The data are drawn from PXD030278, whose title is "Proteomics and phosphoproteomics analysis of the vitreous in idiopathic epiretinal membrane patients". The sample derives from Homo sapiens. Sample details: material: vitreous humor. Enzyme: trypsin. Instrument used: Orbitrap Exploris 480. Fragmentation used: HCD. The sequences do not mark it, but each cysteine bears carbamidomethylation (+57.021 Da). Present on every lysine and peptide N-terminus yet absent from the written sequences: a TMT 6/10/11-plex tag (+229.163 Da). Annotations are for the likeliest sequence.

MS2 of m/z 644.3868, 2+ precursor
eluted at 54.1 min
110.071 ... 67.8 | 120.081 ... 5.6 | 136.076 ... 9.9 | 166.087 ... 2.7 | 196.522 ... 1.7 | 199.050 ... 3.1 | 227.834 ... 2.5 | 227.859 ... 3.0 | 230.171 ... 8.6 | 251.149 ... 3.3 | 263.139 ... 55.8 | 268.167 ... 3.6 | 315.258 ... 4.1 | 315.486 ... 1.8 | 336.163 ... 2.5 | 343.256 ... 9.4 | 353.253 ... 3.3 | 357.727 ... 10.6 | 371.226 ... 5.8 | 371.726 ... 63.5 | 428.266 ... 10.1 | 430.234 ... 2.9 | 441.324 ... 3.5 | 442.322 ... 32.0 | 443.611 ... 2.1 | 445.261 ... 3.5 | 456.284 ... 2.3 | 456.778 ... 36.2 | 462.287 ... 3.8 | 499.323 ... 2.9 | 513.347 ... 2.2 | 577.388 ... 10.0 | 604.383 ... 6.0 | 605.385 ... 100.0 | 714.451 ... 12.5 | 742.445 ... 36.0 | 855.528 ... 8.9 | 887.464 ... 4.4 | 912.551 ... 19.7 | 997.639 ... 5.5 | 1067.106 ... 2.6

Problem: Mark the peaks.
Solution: 110.071 immonium H, 120.081 immonium F, 136.076 immonium Y, 166.087 y1, 230.171 cleaved tag, 251.149 internal HL, 263.139 y2, 268.167 internal GLP, 315.258 a1, 343.256 b1, 371.726 b4^2, 428.266 b5^2, 442.322 b2, 456.778 b6^2, 577.388 a3, 605.385 b3, 714.451 a4, 742.445 b4, 855.528 b5, 912.551 b6

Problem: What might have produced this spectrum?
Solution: LVYHLGLPF
Probability: 0.99